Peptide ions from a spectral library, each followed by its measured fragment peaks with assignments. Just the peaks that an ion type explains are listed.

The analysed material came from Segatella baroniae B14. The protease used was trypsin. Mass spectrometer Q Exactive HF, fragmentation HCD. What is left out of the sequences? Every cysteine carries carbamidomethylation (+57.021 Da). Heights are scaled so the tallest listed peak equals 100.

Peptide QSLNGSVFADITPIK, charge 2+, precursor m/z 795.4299
'120.081','19' "Imm-F"; '129.103','4' "y1-H2O";
'130.086','5' "y1-NH3"; '147.113','14' "y1";
'183.149','22' "int(PI-CO)"; '211.144','11' "int(PI)";
'228.134','10' "int(LN)"; '260.196','4' "y2";
'312.155','7' "b3-NH3"; '357.249','68' "y3";
'425.218','6' "b4-H2O"; '426.197','16' "b4-NH3";
'458.297','37' "y4"; '483.219','62' "b5-NH3";
'570.251','9' "b6-NH3"; '571.381','14' "y5";
'686.409','21' "y6"; '757.446','39' "y7";
'904.513','100' "y8"; '1003.582','37' "y9";
'1090.614','17' "y10"; '1147.637','24' "y11"
Estimated confidence: 99%

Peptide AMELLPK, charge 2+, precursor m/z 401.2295
'70.066','7' "Imm-P"; '84.081','5' "Imm-K-NH3";
'86.097','8' "Imm-L/I"; '101.108','2' "Imm-K";
'102.055','2' "Imm-E"; '104.053','11' "Imm-M";
'129.102','9' "y1-H2O"; '130.086','2' "y1-NH3";
'147.113','10' "y1"; '175.090','64' "a2";
'203.085','16' "b2"; '211.144','1' "int(LP)";
'215.138','4' "int(EL-CO)"; '225.122','1' "int(EL-H2O)";
'226.155','14' "y2-H2O"; '233.095','3' "int(ME-CO)";
'243.133','11' "int(EL)"; '244.165','100' "y2";
'261.090','7' "int(ME)"; '332.127','5' "b3";
'338.205','1' "int(ELL-H2O)"; '356.218','2' "int(ELL)";
'357.249','11' "y3"; '365.710','2' "y6(2+)";
'374.173','7' "int(MEL)"; '445.212','1' "b4";
'470.333','9' "y4"; '581.366','6' "y5-H2O";
'599.375','22' "y5"; '730.415','5' "y6"
Estimated confidence: 99%

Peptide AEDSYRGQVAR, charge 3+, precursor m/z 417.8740
'101.072','2' "Imm-Q"; '102.055','25' "Imm-E";
'112.087','3' "Imm-R-NH3"; '136.076','10' "Imm-Y";
'158.093','4' "y1-NH3"; '173.092','40' "a2";
'175.119','28' "y1"; '201.087','14' "b2";
'229.130','3' "y2-NH3"; '246.156','5' "y2";
'343.708','6' "y6(2+)"; '345.225','3' "y3";
'425.238','8' "y7(2+)"; '468.755','52' "y8(2+)";
'517.265','6' "y9-H2O(2+)"; '517.758','7' "y9-NH3(2+)";
'526.268','100' "y9(2+)"; '530.305','16' "y5";
'581.785','12' "y10-H2O(2+)"; '590.791','36' "y10(2+)";
'669.382','6' "y6-NH3"; '832.444','4' "y7-NH3"
Estimated confidence: 99%